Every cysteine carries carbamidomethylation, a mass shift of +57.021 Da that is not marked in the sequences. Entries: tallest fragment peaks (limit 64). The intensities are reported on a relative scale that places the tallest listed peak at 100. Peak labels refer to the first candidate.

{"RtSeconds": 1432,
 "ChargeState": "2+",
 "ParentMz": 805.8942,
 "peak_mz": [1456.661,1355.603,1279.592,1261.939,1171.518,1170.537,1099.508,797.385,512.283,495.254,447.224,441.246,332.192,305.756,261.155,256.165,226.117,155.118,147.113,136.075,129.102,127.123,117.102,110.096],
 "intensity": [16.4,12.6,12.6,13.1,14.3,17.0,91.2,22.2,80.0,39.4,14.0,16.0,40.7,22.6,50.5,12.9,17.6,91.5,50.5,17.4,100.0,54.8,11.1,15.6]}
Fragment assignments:
- y1, 147.113
- y2, 261.155
- y3, 332.192
- y4, 447.224
- y10, 1099.508
- y11, 1170.537
- y13, 1355.603
- y14, 1456.661
- b1, 155.118
- b2, 256.165
- b4, 441.246
- b5, 512.283
- b12, 1279.592
- y1-H2O, 129.102
- b5-NH3, 495.254
- a1, 127.123
- parent-NH3^2, 797.385
- APG internal, 226.117
- imm(Y), 136.075
Ranking:
1) (+26.02)-KTGQAPGFSYTDANK (90%)
Mods: an acetaldehyde adduct on the N-terminus; Monoisotopic mass: 1609.7736 Da; Mass error: +0.1 ppm; Matched intensity: 91%; Backbone bonds with an ion: 8 of 14; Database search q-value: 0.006; Source protein: Cytochrome c (CYCS, P62894); Organism: Bos taurus; Order not shown by the fragments: G3-Q4, P6-T11

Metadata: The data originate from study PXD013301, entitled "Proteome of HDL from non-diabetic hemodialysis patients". This one is from Homo sapiens. Experimental condition: material: HDL from plasma; clinical group: hemodialysis, non-diabetic. Proteolysis: trypsin. Measurements were performed with Q Exactive as the instrument.